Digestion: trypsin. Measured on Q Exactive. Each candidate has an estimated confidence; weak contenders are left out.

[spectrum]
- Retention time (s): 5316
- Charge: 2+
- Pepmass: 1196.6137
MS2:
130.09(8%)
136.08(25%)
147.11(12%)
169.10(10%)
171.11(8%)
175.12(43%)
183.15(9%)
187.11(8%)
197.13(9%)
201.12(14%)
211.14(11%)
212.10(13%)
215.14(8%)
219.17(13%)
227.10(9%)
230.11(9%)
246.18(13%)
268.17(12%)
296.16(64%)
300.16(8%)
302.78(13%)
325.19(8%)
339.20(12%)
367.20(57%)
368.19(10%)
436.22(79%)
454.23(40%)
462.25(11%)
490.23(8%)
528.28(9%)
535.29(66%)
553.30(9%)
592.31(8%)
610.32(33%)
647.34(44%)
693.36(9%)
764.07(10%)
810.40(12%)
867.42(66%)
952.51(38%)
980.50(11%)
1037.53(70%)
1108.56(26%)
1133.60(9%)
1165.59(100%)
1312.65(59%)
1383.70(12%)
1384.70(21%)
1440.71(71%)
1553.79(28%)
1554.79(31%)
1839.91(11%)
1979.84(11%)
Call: [-17.0265]-QIAASVGTQLGAFGAGLGYGQSEVK, 99%
Modifications: cyclisation to pyroglutamate on the N-terminus | Calculated monoisotopic mass: 2391.2070 Da | Precursor mass error: +2.4 ppm | Explained intensity: 84% | Cleavages seen: 19 of 24 | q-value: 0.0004 | Observed mass: 2391.213 Da
Fragment annotation:
147.11	y1
246.18	y2
462.25	y4
647.34	y6
810.40	y7
867.42	y8
980.50	y9
1037.53	y10
1108.56	y11
1165.59	y12
1312.65	y13
1383.70	y14
1440.71	y15
1553.79	y16
1839.91	y19
296.16	b3
367.20	b4
454.23	b5
553.30	b6
610.32	b7
952.51	b10
130.09	y1-NH3
436.22	b5-H2O
535.29	b6-H2O
592.31	b7-H2O
693.36	b8-H2O
197.13	a2
268.17	a3
339.20	a4
169.10	int(SV-H2O)
171.11	int(LG)
187.11	int(SV)
212.10	int(TQ-H2O)
230.11	int(TQ)
136.08	imm Y
1554.79	y16 iso1